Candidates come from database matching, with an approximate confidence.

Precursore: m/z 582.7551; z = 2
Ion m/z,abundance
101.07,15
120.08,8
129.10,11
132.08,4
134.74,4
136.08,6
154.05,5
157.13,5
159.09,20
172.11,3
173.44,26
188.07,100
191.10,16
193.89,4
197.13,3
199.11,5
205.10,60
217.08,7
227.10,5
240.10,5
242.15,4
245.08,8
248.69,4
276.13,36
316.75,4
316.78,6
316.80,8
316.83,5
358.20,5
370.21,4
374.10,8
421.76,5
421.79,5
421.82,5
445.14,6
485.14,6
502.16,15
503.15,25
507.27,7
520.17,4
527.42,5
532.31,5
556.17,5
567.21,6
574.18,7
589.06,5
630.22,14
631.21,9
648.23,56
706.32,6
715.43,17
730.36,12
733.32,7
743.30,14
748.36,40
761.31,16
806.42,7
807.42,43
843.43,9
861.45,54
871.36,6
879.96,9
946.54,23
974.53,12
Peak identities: 205.10 [y(1) +W], 276.13 [y(2) +A], 520.17 [b(4)], 648.23 [b(6) +AG], 761.31 [b(7) +L], 240.10 [b(2)-18], 502.16 [b(4)-18], 503.15 [b(4)-17], 574.18 [b(5)-17], 630.22 [b(6)-18], 631.21 [b(6)-17], 743.30 [b(7)-18], 871.36 [b(8)-18], 101.07 [a(1)], 733.32 [a(7)], 242.15 [internal AGL], 370.21 [internal AGLQ], 159.09 [immonium W]
Match: QEM(ox)DAGLQAW
How sure: 0.99
Modifications: oxidation on M3
Elemental formula: C49H73N13O18S
Precursor mass error: +3.4 ppm
Backbone bonds with an ion: 5 of 9
Organism: Homo sapiens

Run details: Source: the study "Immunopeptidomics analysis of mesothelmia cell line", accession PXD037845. Species of origin: Homo sapiens. Digestion enzyme: none used. Recorded on Orbitrap Fusion.